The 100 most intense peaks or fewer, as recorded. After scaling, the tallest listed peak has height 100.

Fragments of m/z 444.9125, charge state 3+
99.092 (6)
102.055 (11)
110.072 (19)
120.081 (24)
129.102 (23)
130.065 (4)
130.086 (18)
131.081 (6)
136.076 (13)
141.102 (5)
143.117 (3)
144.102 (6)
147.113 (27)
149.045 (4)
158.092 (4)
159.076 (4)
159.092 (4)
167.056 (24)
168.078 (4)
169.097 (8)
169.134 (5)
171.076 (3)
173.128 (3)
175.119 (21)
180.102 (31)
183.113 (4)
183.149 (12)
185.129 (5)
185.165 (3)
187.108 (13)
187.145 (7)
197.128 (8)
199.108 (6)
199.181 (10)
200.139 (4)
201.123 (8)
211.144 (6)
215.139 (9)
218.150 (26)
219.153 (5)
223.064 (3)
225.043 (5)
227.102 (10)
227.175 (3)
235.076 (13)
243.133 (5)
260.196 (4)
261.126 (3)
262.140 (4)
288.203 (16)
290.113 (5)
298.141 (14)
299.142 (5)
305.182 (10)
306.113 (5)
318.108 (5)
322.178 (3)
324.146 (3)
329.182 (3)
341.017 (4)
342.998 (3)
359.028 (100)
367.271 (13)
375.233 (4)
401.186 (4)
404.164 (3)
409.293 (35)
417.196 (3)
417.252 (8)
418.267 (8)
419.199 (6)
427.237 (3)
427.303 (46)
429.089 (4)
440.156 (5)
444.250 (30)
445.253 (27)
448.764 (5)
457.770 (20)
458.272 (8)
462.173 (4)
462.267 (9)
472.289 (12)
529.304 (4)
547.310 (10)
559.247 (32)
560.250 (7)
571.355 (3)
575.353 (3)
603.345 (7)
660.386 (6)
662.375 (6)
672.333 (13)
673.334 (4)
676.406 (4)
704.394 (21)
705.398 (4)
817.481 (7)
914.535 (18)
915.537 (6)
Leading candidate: IM(+15.99)SAPLTK(+58.01)ELR, 40% / none of these, 60%
Measured neutral mass: 1331.716 Da
Explained peaks:
y1	175.119
y5	704.394
y7 2+	457.770
y7	914.535
y2	288.203
E immonium	102.055
b2-CH4SO	197.128
y7 2+ iso1	458.272
y3	417.252
y4	603.345
y6	817.481
y7 iso1	915.537
b4	419.199
y7-H2O 2+	448.764
y5 iso1	705.398
y1-NH3	158.092
b4-H2O	401.186
b2	261.126

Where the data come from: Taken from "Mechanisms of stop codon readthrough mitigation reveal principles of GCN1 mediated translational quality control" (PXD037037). The study covers Caenorhabditis elegans and Homo sapiens. Proteins were digested with trypsin. Note that the data were acquired on Q Exactive HF with HCD fragmentation.